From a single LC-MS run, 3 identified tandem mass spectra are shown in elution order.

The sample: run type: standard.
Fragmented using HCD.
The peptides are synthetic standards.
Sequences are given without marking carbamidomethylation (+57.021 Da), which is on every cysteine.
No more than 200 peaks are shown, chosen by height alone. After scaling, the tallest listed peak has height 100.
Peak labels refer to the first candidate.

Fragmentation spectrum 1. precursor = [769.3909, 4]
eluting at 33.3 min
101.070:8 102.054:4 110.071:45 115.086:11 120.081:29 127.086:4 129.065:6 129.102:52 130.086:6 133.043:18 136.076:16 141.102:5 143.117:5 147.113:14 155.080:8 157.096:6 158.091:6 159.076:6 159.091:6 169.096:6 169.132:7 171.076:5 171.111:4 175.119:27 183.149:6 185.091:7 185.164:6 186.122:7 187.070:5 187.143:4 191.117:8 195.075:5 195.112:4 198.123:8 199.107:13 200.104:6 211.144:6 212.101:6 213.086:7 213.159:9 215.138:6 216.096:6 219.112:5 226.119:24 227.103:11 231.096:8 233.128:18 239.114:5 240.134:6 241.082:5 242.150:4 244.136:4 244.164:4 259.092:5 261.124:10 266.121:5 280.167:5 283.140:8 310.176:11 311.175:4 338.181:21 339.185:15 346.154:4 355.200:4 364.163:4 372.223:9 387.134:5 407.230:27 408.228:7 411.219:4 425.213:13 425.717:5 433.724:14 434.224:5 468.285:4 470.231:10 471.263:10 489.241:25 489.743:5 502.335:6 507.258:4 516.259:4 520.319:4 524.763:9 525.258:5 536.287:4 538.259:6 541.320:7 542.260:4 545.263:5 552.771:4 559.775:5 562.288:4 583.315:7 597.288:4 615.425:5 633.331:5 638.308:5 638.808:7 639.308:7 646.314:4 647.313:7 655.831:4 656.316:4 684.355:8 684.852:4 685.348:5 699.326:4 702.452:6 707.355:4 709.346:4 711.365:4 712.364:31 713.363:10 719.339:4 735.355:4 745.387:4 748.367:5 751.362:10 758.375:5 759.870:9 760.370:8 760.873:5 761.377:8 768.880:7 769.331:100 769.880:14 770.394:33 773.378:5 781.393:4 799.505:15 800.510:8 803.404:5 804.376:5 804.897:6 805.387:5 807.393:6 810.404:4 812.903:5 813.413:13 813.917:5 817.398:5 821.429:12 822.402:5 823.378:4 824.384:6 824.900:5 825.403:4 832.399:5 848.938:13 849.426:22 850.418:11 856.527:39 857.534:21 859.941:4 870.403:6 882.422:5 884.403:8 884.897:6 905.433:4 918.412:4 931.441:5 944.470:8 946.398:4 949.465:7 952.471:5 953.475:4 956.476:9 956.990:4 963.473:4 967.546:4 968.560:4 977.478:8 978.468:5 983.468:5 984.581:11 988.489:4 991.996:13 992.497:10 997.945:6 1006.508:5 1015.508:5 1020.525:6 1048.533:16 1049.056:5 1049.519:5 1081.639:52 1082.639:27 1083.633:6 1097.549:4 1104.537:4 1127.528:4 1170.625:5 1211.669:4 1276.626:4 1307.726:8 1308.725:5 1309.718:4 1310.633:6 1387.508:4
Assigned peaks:
175.12 → y1+
502.34 → y4+
615.43 → y5+
702.45 → y6+
799.51 → y7+
856.53 → y8+
984.58 → y9+
1081.64 → y10+
541.32 → y10++
1307.73 → y12+
1049.52 → y20++
944.47 → y26+++
244.14 → b2+
470.23 → b4+
583.32 → b5+
712.36 → b6+
849.43 → b7+
425.21 → b7++
977.48 → b8+
489.24 → b8++
1048.53 → b9+
524.76 → b9++
647.31 → b12++
711.37 → b13++
804.38 → b15++
884.40 → b16++
158.09 → y1-NH3+
372.22 → y3-NH3+
186.12 → y3-H2O++
967.55 → y9-NH3+
1104.54 → y21-H2O++
832.40 → b7-NH3+
559.78 → b10-NH3++
638.31 → b12-H2O++
638.81 → b12-NH3++
759.87 → b14-H2O++
821.43 → a7+
1020.53 → a9+
216.10 → internal ASG
283.14 → internal PQG
355.20 → internal GPSL
387.13 → internal CPE
101.07 → Q immonium
102.05 → E immonium
110.07 → H immonium
133.04 → C(cam) immonium
425.72 → b7++ 13C
489.74 → b8++ 13C
639.31 → b12-NH3++ 13C
713.36 → b6+ 13C
760.37 → b14-H2O++ 13C
760.87 → b14-H2O++ 13C2
761.38 → b14-H2O++ 13C3
800.51 → y7+ 13C
857.53 → y8+ 13C
884.90 → b16++ 13C
1082.64 → y10+ 13C
1308.73 → y12+ 13C
1309.72 → y12+ 13C2
What it could be:
1) SRPELEHQASGTKDACPEPQGPSLLTLR: very high, 99%
Backbone bonds with an ion: 19 of 27
Neutral mass: 3073.534 Da

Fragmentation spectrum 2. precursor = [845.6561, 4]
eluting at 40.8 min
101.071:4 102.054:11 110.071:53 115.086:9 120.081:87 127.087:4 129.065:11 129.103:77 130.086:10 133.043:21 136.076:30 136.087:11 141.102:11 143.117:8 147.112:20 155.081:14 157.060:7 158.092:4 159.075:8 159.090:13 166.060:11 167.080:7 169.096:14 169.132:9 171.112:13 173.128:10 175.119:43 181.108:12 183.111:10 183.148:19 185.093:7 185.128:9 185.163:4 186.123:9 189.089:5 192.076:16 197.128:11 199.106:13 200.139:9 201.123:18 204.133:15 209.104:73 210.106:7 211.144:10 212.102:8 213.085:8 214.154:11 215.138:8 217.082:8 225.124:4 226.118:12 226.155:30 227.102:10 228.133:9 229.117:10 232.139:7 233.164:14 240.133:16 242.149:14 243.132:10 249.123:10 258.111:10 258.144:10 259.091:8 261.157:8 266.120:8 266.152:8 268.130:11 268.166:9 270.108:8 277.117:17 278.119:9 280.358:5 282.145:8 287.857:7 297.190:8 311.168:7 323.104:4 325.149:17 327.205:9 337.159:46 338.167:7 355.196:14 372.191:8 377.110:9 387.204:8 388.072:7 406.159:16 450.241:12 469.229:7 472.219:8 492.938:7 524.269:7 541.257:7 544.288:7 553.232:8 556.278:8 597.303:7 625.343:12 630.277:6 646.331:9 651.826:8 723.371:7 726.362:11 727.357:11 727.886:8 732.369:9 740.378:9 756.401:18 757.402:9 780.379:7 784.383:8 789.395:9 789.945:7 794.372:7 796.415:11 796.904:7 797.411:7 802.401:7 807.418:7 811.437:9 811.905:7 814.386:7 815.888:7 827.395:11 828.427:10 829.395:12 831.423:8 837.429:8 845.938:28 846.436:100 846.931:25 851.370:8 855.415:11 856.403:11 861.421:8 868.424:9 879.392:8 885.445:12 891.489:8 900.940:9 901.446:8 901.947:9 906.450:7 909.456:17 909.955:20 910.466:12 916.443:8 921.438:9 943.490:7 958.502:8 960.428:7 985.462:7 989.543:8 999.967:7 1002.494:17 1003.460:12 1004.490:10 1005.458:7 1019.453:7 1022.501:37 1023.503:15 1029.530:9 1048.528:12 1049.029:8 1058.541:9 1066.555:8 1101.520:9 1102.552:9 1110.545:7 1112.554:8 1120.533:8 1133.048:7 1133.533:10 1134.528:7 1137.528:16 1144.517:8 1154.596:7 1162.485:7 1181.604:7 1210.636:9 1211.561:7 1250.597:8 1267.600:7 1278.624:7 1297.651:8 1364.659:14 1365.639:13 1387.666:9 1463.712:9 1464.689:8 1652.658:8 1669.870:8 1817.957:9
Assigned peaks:
175.12 → y1+
756.40 → y6+
885.45 → y7+
1022.50 → y8+
1137.53 → y9+
1250.60 → y10+
1364.66 → y11+
1463.71 → y12+
732.37 → y12++
909.46 → y15++
1133.05 → y19++
209.10 → b2+
337.16 → b3+
450.24 → b4+
597.30 → b5+
726.36 → b6+
855.42 → b7+
158.09 → y1-NH3+
186.12 → y3-H2O++
868.42 → y7-NH3+
1004.49 → y8-H2O+
1005.46 → y8-NH3+
723.37 → y12-H2O++
900.94 → y15-NH3++
999.97 → b17-NH3++
181.11 → a2+
297.19 → internal APK
327.21 → internal VNI
355.20 → internal PKE
377.11 → internal CSE
406.16 → internal FEE
553.23 → internal FEEF
101.07 → Q immonium
102.05 → E immonium
110.07 → H immonium
120.08 → F immonium
133.04 → C(cam) immonium
210.11 → b2+ 13C
757.40 → y6+ 13C
901.45 → y15-NH3++ 13C
901.95 → y15-NH3++ 13C2
909.96 → y15++ 13C
1023.50 → y8+ 13C
What it could be:
1) AHQIFEEFICSEAPKEVNIDHETHELTR: high, 90%
Backbone bonds with an ion: 16 of 27
Neutral mass: 3378.595 Da

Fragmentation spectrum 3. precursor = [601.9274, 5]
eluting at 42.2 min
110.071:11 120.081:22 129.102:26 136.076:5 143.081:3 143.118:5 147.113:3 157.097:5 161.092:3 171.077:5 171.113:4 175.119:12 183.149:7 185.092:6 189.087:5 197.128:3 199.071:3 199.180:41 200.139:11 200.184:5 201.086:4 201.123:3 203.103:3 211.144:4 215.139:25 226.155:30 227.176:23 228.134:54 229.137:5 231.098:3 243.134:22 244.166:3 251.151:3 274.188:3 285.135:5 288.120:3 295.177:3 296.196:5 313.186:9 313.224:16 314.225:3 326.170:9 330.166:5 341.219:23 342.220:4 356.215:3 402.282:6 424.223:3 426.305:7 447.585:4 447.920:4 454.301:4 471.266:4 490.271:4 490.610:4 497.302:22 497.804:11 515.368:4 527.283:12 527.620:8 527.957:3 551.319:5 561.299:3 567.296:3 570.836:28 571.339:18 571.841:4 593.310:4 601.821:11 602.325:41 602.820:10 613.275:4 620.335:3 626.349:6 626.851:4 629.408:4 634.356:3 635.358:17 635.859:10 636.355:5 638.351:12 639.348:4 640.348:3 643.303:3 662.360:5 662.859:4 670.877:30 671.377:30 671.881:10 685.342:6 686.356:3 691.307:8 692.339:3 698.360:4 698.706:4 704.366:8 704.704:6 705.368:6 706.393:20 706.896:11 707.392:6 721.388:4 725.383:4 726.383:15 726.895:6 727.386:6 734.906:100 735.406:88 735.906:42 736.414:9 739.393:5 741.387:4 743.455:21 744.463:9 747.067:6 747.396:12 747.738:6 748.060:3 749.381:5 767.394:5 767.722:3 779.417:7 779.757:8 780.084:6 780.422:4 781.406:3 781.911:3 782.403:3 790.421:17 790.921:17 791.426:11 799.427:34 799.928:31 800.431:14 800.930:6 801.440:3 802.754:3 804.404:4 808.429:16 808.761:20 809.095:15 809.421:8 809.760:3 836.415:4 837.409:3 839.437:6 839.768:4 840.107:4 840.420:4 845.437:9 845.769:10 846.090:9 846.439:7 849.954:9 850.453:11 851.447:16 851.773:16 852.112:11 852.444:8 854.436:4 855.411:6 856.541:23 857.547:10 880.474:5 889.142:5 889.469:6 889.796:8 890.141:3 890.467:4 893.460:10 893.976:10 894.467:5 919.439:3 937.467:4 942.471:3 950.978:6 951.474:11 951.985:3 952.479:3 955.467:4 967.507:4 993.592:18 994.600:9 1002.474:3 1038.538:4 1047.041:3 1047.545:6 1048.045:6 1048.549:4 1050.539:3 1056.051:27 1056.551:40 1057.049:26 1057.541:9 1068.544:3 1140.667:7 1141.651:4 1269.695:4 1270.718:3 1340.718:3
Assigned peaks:
175.12 → y1+
274.19 → y2+
402.28 → y3+
515.37 → y4+
629.41 → y5+
743.46 → y6+
856.54 → y7+
993.59 → y8+
497.30 → y8++
1140.67 → y9+
570.84 → y9++
1269.70 → y10+
635.36 → y10++
670.88 → y11++
447.59 → y11+++
706.39 → y12++
471.27 → y12+++
734.91 → y13++
490.27 → y13+++
799.43 → y14++
849.95 → y15++
893.46 → y16++
950.98 → y17++
1056.05 → y19++
704.37 → y19+++
747.07 → y20+++
779.42 → y21+++
808.43 → y22+++
851.45 → y23+++
889.14 → y24+++
228.13 → b3+
341.22 → b4+
454.30 → b5+
626.35 → y10-H2O++
662.36 → y11-NH3++
726.38 → y13-NH3++
790.42 → y14-H2O++
942.47 → y17-NH3++
1047.04 → y19-H2O++
1047.55 → y19-NH3++
200.14 → a3+
313.22 → a4+
426.31 → a5+
143.08 → internal AA
143.12 → internal GI-CO
157.10 → internal SP-CO
161.09 → internal ST-CO
171.08 → internal ST-H2O
171.11 → internal GI
183.15 → internal PL-CO
185.09 → internal SP
189.09 → internal ST
199.18 → internal II-CO
201.09 → internal AE
203.10 → internal TE-CO
211.14 → internal PL
215.14 → internal LE-CO
226.16 → internal PK
227.18 → internal II
231.10 → internal TE
243.13 → internal LE
251.15 → internal HL
285.14 → internal FH
288.12 → internal TEG
295.18 → internal SPK-H2O
313.19 → internal SPK
326.17 → internal PLD
330.17 → internal LES
551.32 → internal PKPLD
638.35 → internal PKPLDS
110.07 → H immonium
120.08 → F immonium
200.18 → internal II-CO 13C
229.14 → b3+ 13C
314.23 → a4+ 13C
342.22 → b4+ 13C
447.92 → y11+++ 13C
490.61 → y13+++ 13C
497.80 → y8++ 13C
571.34 → y9++ 13C
571.84 → y9++ 13C2
626.85 → y10-H2O++ 13C
635.86 → y10++ 13C
636.36 → y10++ 13C2
639.35 → internal PKPLDS 13C
640.35 → internal PKPLDS 13C2
662.86 → y11-NH3++ 13C
671.38 → y11++ 13C
671.88 → y11++ 13C2
704.70 → y19+++ 13C
706.90 → y12++ 13C
707.39 → y12++ 13C2
735.41 → y13++ 13C
735.91 → y13++ 13C2
736.41 → y13++ 13C3
744.46 → y6+ 13C
747.40 → y20+++ 13C
779.76 → y21+++ 13C
790.92 → y14-H2O++ 13C
791.43 → y14-H2O++ 13C2
799.93 → y14++ 13C
800.43 → y14++ 13C2
800.93 → y14++ 13C3
808.76 → y22+++ 13C
809.10 → y22+++ 13C2
850.45 → y15++ 13C
857.55 → y7+ 13C
889.47 → y24+++ 13C
889.80 → y24+++ 13C2
951.47 → y17++ 13C
994.60 → y8+ 13C
1048.05 → y19-NH3++ 13C
1048.55 → y19-NH3++ 13C2
1056.55 → y19++ 13C
1057.05 → y19++ 13C2
What it could be:
1) GGIILESPKPLDSTEGAAEFHLNNLKVR: very high, 99%
Backbone bonds with an ion: 24 of 27
Neutral mass: 3004.601 Da